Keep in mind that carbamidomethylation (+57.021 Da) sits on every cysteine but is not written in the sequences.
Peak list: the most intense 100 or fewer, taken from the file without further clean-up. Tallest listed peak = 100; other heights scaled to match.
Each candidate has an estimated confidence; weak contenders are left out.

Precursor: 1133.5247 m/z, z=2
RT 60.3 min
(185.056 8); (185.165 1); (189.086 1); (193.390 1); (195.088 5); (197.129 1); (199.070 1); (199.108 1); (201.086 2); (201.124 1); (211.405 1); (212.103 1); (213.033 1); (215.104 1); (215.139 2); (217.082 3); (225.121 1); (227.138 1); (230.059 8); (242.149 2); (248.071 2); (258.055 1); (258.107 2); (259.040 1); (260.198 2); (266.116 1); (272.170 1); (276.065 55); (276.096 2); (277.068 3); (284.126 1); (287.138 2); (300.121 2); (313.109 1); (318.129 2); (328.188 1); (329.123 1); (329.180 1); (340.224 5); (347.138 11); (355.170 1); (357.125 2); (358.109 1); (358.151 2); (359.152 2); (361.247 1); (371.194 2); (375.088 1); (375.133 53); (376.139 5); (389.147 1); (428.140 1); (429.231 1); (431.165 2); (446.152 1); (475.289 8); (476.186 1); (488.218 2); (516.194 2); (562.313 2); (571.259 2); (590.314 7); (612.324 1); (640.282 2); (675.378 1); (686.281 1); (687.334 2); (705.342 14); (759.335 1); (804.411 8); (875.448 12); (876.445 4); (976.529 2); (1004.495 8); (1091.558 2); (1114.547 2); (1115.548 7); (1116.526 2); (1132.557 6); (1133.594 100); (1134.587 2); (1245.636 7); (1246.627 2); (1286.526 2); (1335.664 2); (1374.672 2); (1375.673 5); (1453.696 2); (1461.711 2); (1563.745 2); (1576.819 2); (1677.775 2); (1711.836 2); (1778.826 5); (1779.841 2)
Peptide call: CDVLTDTSEIQEAVDDNTLK
Probability: 99%
Modifications: only the fixed ones
Chemical formula: C92H152N24O40S
Theoretical neutral mass: 2265.0318 Da
Precursor mass error: +1.3 ppm
Explained intensity: 55%
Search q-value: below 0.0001
Taxon: Leishmania mexicana
Explained peaks: 189.09 is internal TS | 197.13 is internal LT-H2O | 199.07 is internal TD-H2O | 201.09 is internal EA | 215.10 is internal DV | 215.14 is internal LT | 217.08 is internal TD | 242.15 is internal IQ | 248.07 is a2 | 258.06 is b2-H2O | 258.11 is internal QE | 260.20 is y2 | 276.07 is b2 | 277.07 is b2 iso1 | 300.12 is internal TDT-H2O | 318.13 is internal TDT | 328.19 is internal DVL | 329.18 is internal NTL | 347.14 is a3 | 357.13 is b3-H2O | 361.25 is y3 | 371.19 is internal EIQ | 375.13 is b3 | 376.14 is b3 iso1 | 446.15 is internal DDNT | 475.29 is y4 | 488.22 is b4 | 571.26 is b5-H2O | 590.31 is y5 | 686.28 is b6-H2O | 687.33 is y6-H2O | 705.34 is y6 | 804.41 is y7 | 875.45 is y8 | 876.45 is y8 iso1 | 1004.50 is y9 | 1114.55 is y10-H2O | 1245.64 is y11 | 1374.67 is y12 | 1461.71 is y13 | 1677.78 is y15 | 1778.83 is y16 | 1779.84 is y16 iso1

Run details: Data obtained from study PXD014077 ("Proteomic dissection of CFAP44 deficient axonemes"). The sample is from Leishmania mexicana MHOM/GT/2001/U1103. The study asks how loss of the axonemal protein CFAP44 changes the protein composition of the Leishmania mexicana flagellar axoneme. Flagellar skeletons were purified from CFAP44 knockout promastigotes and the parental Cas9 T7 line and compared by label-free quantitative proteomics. Promastigotes extracted with 1% octylglucoside, then 1M NaCl; flagellar skeletons purified by sucrose gradient centrifugation; FASP tryptic digestion; LC-MS/MS on Q Exactive; label-free quantitation (SINQ). Conditions of this sample: strain: MHOM/GT/2001/U1103 Cas9 T7; material: flagellar skeletons (axonemes) of promastigotes; genotype: parental (Cas9 T7); extract: detergent- and salt-insoluble flagellar skeleton fraction. Proteins were digested with trypsin. Fragmentation: HCD; instrument: Q Exactive.